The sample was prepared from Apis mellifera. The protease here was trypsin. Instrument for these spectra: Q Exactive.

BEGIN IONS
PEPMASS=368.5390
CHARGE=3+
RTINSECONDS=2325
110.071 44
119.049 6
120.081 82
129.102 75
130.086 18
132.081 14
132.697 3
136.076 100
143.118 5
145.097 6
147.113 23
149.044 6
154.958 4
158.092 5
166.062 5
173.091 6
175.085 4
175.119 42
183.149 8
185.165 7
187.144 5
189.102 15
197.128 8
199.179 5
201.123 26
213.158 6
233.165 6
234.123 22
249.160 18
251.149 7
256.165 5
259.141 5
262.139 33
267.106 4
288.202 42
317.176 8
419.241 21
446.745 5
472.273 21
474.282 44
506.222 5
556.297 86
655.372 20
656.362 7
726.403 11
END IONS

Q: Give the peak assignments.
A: {"175.12": "y1 +R", "288.20": "y2 +L", "419.24": "y3 +M", "556.30": "y4 +H", "655.37": "y5 +V", "726.40": "y6 +A", "158.09": "y1-NH3", "259.14": "b2-H2O", "249.16": "a2", "145.10": "int. TA-CO", "173.09": "int. TA", "110.07": "immonium H", "136.08": "immonium Y"}

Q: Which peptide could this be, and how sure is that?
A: YLTAVHMLR [99%]

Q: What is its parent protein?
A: Cytoplasmic aconitate hydratase (409485, A0A7M7TF08), residues 338 to 346.